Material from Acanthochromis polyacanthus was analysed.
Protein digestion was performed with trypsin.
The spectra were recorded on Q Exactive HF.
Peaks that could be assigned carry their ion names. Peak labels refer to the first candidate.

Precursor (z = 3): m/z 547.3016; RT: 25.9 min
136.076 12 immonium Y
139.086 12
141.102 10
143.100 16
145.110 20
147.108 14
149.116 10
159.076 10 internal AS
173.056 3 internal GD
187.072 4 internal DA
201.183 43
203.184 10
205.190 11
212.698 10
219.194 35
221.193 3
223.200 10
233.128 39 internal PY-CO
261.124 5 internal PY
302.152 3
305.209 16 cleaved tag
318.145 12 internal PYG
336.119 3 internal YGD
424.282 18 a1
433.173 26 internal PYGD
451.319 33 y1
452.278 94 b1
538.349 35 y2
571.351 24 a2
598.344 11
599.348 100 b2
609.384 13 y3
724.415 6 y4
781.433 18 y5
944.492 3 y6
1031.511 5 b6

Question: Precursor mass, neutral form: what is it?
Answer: 1638.883 Da, found by subtracting 1.00728 from the m/z and multiplying the difference by 3.

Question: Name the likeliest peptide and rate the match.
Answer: (itraq8)-FFPYGDASK(itraq8), 0.99

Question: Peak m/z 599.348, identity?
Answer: The ion b2 gives the peak at m/z 599.348; it corresponds to the first 2 residues (FF), charge 1+.

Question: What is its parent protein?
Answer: Visinin-like protein 1 (A0A3Q1GUI0), residues 68 to 76; it is shared, with other genes numbering 8.

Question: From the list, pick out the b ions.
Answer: b1, b2 and b6.

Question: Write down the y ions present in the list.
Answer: y1, y2, y3, y4, y5 and y6.